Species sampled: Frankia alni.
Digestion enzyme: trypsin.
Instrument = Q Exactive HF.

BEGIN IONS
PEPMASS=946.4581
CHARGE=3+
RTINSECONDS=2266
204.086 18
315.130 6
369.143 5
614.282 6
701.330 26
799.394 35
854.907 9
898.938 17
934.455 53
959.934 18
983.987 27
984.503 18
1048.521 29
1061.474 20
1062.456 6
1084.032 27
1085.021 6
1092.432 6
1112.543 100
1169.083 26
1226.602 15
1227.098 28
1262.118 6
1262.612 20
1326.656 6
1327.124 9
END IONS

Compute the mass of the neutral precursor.
Take the m/z, subtract 1.00728, multiply what remains by 3, and you get 2836.352 Da.

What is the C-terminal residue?
Residue: arginine (R).

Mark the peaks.
701.33 = y12^2+; 799.39 = y14^2+; 898.94 = y16^2+; 934.46 = y17^2+; 983.99 = y18^2+; 1048.52 = y19^2+; 1084.03 = y20^2+; 1169.08 = y22^2+; 1226.60 = y23^2+; 1262.12 = y24^2+; 1326.66 = y25^2+; 315.13 = b3; 614.28 = b6; 1112.54 = b12; 854.91 = y15-NH3^2+; 369.14 = b4-NH3; 1227.10 = y23^2+ 13C

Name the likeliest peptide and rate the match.
GQEADLGAEVAAQPVPTAEPERESTER
ID confidence: 0.99

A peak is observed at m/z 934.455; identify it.
At m/z 934.455 the ion is y17^2+, which denotes the last 17 residues (AAQPVPTAEPERESTER), charge 2+.

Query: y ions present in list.
y12, y14, y16, y17, y18, y19, y20, y22, y23, y24 and y25.